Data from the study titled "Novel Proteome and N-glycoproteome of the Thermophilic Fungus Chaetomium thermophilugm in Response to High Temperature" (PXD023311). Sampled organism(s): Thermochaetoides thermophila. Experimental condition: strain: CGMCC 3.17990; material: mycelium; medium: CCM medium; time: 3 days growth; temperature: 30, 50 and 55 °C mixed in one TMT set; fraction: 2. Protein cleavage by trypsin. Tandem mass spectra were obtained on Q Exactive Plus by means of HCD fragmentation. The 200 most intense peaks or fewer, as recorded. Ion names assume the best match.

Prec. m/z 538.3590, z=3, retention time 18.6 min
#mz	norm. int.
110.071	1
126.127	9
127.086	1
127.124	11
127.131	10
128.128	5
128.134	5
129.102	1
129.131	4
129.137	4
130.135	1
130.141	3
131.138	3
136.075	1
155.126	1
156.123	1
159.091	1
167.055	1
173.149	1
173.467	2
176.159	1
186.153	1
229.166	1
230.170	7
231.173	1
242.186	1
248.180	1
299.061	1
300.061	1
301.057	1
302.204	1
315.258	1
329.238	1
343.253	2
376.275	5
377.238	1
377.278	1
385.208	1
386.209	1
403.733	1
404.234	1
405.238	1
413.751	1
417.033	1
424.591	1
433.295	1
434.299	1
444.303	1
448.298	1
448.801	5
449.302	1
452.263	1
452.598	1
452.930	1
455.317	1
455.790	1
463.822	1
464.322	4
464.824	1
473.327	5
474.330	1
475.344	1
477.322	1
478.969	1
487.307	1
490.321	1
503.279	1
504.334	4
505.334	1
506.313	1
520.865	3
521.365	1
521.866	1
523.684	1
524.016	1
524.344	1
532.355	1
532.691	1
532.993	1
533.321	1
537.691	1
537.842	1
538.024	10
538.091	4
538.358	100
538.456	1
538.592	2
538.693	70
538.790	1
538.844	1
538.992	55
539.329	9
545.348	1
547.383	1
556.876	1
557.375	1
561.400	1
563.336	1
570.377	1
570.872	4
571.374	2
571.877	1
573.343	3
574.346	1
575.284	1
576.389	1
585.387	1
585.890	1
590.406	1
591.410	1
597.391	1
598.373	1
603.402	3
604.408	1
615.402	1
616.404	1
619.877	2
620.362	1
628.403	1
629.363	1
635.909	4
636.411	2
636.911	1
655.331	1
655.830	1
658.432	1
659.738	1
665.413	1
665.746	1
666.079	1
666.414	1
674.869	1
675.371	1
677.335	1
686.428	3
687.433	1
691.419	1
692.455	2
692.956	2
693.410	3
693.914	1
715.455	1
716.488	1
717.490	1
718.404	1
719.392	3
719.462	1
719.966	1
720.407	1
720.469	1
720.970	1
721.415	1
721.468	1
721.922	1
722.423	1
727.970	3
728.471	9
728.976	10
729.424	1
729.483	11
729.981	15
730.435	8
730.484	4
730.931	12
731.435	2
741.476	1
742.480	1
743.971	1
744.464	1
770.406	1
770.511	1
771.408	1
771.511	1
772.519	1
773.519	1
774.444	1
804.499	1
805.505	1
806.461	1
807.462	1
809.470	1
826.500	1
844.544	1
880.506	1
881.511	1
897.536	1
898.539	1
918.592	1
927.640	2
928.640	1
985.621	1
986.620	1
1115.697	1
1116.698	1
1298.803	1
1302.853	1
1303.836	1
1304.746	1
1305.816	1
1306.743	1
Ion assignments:
precursor+++ 538.358
precursor+++ 13C 538.693
tag reporter 127.124
tag reporter 127.131
tag reporter 126.127
cleaved tag 230.170
y2 473.327
tag reporter 128.134
tag reporter 128.128
y1 376.275
y4++ 464.322
tag reporter 129.137
tag reporter 129.131
y7++ 635.909
b6++ 570.872
tag reporter 130.141
b4 686.428
b3 573.343
tag reporter 131.138
y5++ 520.865
y7++ 13C 636.411
b6++ 13C 571.374
b1 343.253
y4 927.640
y4++ 13C 464.824
y5++ 13C 521.365
y4 13C 928.640
a1 315.258
y2 13C 474.330
y6++ 585.387
b3 13C 574.346
y1 13C 377.278
precursor-H2O+++ 532.355
b6++ 13C2 571.877
b2 444.303
a4 658.432
b4 13C 687.433
precursor-H2O+++ 13C 532.691
y2-H2O 455.317
y7++ 13C2 636.911
a3 545.348
y6++ 13C 585.890
cleaved tag 13C 231.173
tag reporter 130.135
y5++ 13C2 521.866
Peptide candidates:
- (tmt)-LTELPK(tmt)PK(tmt)	high, 99%
Share of listed intensity explained: 52%
Organism: Chaetomium thermophilum